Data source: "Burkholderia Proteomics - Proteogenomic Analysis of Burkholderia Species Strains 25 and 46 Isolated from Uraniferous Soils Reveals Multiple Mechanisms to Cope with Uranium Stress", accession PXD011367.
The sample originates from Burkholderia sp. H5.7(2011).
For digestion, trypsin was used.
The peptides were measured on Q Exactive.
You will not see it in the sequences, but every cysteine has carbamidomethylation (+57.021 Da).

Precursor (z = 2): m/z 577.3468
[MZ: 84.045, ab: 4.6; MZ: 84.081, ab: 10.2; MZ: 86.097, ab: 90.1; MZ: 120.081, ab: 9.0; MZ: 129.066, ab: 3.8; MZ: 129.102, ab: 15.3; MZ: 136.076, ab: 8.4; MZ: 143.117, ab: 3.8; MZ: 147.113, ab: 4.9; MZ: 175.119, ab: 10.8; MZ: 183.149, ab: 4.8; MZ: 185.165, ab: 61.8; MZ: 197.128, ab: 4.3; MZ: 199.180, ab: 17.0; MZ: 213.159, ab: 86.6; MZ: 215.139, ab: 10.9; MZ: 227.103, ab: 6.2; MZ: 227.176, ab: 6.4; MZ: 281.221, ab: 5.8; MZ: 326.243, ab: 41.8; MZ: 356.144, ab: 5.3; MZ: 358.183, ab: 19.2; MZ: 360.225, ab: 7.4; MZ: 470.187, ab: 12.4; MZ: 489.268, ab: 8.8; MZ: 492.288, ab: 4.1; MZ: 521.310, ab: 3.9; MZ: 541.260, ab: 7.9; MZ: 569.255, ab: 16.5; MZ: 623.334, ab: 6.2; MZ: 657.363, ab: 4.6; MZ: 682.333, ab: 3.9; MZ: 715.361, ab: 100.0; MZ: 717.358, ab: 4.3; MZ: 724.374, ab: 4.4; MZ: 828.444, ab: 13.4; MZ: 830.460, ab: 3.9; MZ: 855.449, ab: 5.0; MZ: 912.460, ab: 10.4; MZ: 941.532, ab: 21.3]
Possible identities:
1. LVLIPEENVK, 0.99
Mods: none; Calculated monoisotopic mass: 1152.6754 Da; Mass error: +3.1 ppm; Share of listed intensity explained: 82%; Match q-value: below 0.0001; Observed mass: 1152.679 Da; Residues the ladder does not order: L1-V2, P5-E6, N8-V9
Peak assignments:
  147.113 y(1)
  360.225 y(3)
  489.268 y(4)
  715.361 y(6)
  358.183 y(6)++
  828.444 y(7)
  941.532 y(8)
  213.159 b(2)
  326.243 b(3)
  129.102 y(1)-H2O
  185.165 a(2)
  199.180 internal-LI-CO
  227.103 internal-PE
  227.176 internal-LI
  356.144 internal-PEE
  470.187 internal-PEEN
  569.255 internal-PEENV
  84.045 Imm-E-H2O
  84.081 Imm-K-NH3
  86.097 Imm-L/I